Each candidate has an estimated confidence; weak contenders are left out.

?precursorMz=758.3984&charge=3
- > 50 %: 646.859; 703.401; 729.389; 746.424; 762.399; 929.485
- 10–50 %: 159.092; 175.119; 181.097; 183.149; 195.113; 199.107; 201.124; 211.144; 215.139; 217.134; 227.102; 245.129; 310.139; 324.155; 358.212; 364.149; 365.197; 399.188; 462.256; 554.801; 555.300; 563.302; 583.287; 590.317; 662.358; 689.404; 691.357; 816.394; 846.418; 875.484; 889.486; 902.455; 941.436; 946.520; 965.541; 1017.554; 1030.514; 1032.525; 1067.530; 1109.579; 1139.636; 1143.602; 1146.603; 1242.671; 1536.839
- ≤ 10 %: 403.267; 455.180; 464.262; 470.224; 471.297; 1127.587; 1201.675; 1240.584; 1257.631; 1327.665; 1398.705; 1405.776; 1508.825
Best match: FLGHFDVLPTEAALAQTDTVK
How sure: firm, 99%
Modified residues: none
Elemental formula: C104H161N25O32
Error: -0.3 ppm
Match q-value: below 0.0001
Taxon: Mus musculus
Stretches of unproven order: F1-V7, P9-T10, D18-K21
Identified fragments: 399.188 int PTEA | 462.256 y4 | 470.224 int PTEAA | 563.302 y5 | 691.357 y6 | 729.389 y14^2+ | 762.399 y7 | 816.394 b7 | 875.484 y8 | 929.485 b8 | 946.520 y9 | 1017.554 y10 | 1109.579 b10-H2O | 1127.587 b10 | 1146.603 y11 | 1327.665 b12 | 1398.705 b13
Apparently also in the isolation window: FSEIPQRLHALLMPPEPIIINHVISVDPNDQKK (5+), giving 364.149 b3 | 403.267 y3 | 1030.514 y9 | 1143.602 y10 | 1242.671 y11 | 1536.839 b13

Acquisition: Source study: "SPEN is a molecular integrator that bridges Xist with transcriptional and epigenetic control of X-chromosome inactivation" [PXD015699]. Sampled organism(s): Mus musculus. The study asks how the Xist-binding protein SPEN mediates gene silencing during X-chromosome loss of activity in mouse embryos and embryonic stem cells. Proteomics after GFP-trap pull-down from nuclear extracts was used to identify protein partners of SPEN's SPOC domain. The sample: material: nuclear extract; extract: GFP-trap immunoprecipitate. The sample was digested using trypsin. Spectra from Q Exactive HF-X, fragmentation method HCD.